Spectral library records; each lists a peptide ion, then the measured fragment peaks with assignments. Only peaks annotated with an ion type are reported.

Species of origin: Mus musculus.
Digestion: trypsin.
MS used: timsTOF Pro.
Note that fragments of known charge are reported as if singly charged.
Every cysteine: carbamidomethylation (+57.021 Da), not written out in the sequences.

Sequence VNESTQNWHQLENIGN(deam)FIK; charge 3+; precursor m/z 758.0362
343.16; 0.059 (b3+)
407.26; 0.072 (y3+)
522.29; 0.033 (y4+)
579.31; 0.181 (y5+)
612.78; 0.025 (b10++)
642.27; 0.028 (b6-NH3+)
692.40; 0.058 (y6+)
806.44; 0.091 (y7+)
924.41; 0.022 (b16-H2O++)
935.48; 0.054 (y8+)
956.47; 0.026 (y16-H2O++)
956.96; 0.025 (y16-NH3++)
1048.56; 0.071 (y9+)
1176.63; 0.045 (y10+)
1313.68; 0.121 (y11+)
1499.76; 0.105 (y12+)
1580.71; 0.021 (b13+)
1613.81; 0.290 (y13+)
1693.79; 0.022 (b14+)
1724.84; 0.074 (y14-NH3+)
1741.86; 0.159 (y14+)
1842.91; 0.350 (y15+)
1929.94; 0.781 (y16+)
2012.92; 0.024 (b17+)
2040.97; 0.151 (y17-H2O+)
2058.99; 1.000 (y17+)
2155.03; 0.120 (y18-H2O+)
2173.03; 0.672 (y18+)
2272.10; 0.996 (precursor+)
Assignment confidence: confident, 99%

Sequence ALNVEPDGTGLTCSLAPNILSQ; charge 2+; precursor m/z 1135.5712
212.10; 0.016 (internal PN)
299.17; 0.053 (b3+)
325.18; 0.083 (internal PNI)
329.18; 0.014 (y3-H2O+)
347.19; 0.039 (y3+)
398.23; 0.045 (b4+)
460.27; 0.061 (y4+)
499.28; 0.027 (a5+)
510.25; 0.027 (b5-NH3+)
525.30; 0.056 (internal PNILS)
527.28; 0.195 (b5+)
541.26; 0.022 (internal PDGTGL)
653.37; 0.014 (y6-H2O+)
654.35; 0.049 (y6-NH3+)
671.37; 1.000 (y6+)
724.40; 0.016 (y7-H2O+)
742.41; 0.174 (y7+)
796.38; 0.027 (b8+)
855.49; 0.016 (y8+)
879.41; 0.014 (b9-H2O+)
897.43; 0.067 (b9+)
954.44; 0.025 (b10+)
1049.53; 0.017 (b11-H2O+)
1067.54; 0.065 (b11+)
1102.56; 0.024 (y10+)
1203.61; 0.047 (y11+)
1528.73; 0.038 (b15+)
1599.77; 0.095 (b16+)
2037.03; 0.075 (b20+)
2124.07; 0.014 (b21+)
2270.13; 0.074 (precursor+)
Assignment confidence: confident, 99%

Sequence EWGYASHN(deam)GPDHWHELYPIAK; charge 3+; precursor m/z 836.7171
218.15; 0.051 (y2+)
288.13; 0.050 (a2+)
316.13; 0.044 (b2+)
373.15; 0.043 (b3+)
428.28; 0.160 (y4+)
591.34; 0.080 (y5+)
607.25; 0.031 (b5+)
676.77; 0.033 (b12++)
704.44; 0.033 (y6+)
753.38; 0.036 (y12++)
833.47; 0.098 (y7+)
951.45; 0.067 (y16++)
959.41; 0.058 (b16++)
970.54; 0.126 (y8+)
1031.93; 0.050 (b17-H2O++)
1137.00; 0.060 (b19-H2O++)
1156.62; 0.082 (y9+)
1562.78; 0.118 (y13+)
1677.81; 0.119 (y14+)
1814.86; 0.073 (y15+)
1899.80; 0.066 (b16-H2O+)
1972.92; 0.043 (y17+)
2193.01; 0.253 (y19+)
2508.14; 1.000 (precursor+)
Assignment confidence: confident, 98%